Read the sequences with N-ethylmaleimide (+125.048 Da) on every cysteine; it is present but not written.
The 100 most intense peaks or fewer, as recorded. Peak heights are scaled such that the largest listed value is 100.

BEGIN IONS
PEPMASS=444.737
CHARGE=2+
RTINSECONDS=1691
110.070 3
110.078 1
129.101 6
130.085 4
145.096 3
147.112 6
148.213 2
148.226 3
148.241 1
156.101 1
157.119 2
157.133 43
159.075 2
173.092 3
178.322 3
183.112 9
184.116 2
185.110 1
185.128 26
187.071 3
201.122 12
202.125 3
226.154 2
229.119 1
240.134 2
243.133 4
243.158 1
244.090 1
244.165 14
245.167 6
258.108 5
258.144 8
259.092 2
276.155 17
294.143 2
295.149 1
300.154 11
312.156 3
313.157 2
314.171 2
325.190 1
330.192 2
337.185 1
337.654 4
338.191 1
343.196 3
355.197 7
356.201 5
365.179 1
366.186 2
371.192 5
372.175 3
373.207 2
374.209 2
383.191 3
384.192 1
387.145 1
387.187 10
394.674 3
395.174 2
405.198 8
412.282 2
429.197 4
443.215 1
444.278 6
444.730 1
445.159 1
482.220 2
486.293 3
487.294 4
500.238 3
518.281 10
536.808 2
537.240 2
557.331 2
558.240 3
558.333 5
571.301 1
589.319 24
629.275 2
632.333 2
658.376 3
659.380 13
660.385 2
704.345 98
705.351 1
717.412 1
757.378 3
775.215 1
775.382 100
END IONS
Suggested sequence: IADALEEK (prob. 0.99)
Formula: C38H65N9O15; Matched intensity: 69%
Peak labels:
* 147.112 = y1
* 276.155 = y2
* 405.198 = y3
* 518.281 = y4
* 589.319 = y5
* 704.345 = y6
* 775.382 = y7
* 185.128 = b2
* 300.154 = b3
* 371.192 = b4
* 129.101 = y1-H2O
* 130.085 = y1-NH3
* 258.144 = y2-H2O
* 387.187 = y3-H2O
* 757.378 = y7-H2O
* 157.133 = a2
* 343.196 = a4
* 159.075 = int(AD-CO)
* 187.071 = int(AD)
* 243.133 = int(LE)
* 258.108 = int(ADA)
* 259.092 = int(EE)
* 314.171 = int(ALE)
* 372.175 = int(LEE)
* 429.197 = int(DALE)
* 443.215 = int(ALEE)
* 705.351 = y6 isotope

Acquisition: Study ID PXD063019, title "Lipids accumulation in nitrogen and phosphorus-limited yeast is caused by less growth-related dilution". Species in the dataset: Yarrowia lipolytica and Rhodotorula toruloides. Recorded for this sample: strain: IFO0880; material: cells; method: label-free data-dependent acquisition, Orbitrap Fusion Lumos. The proteins underwent trypsin digestion. The fragmentation method was HCD.